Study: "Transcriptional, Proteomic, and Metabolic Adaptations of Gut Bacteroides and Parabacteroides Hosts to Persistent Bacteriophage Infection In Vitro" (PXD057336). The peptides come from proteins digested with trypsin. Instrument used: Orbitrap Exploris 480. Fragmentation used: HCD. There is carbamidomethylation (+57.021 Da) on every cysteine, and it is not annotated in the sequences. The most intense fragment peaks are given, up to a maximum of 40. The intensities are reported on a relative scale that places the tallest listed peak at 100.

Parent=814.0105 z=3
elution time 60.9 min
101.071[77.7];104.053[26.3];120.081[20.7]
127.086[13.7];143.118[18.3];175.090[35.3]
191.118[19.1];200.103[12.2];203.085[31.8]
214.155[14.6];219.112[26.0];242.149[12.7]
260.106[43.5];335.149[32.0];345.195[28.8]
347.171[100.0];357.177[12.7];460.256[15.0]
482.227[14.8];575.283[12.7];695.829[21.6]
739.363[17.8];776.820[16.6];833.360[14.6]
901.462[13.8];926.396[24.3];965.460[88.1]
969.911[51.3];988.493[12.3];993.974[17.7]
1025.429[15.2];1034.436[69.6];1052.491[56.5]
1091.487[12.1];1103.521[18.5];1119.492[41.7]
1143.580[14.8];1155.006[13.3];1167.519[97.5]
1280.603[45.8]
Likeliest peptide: MAGIESGEIACDDKEAELADCR, probability 90%
Cleavages seen: 9 of 21
Measured neutral mass: 2439.010 Da
Peak labels: immonium M = 104.053, a2 = 175.090, b2 = 203.085, int(AGI) = 242.149, b3 = 260.106, y2 = 335.149, y13^2+ = 776.820, y14^2+ = 833.360, y16^2+ = 926.396, y17^2+ = 969.911, y18-H2O^2+ = 1025.429, y18^2+ = 1034.436, y21^2+ = 1155.006
Looks chimeric with: FAQIDSPESGIM[Oxidation]TSK, 2+, precursor 813.89. Ions: b2 = 219.112, b3 = 347.171, b4 = 460.256, y4 = 482.227, b5 = 575.283, y7 = 739.363, y9 = 965.460, y10 = 1052.491, y11 = 1167.519, y12 = 1280.603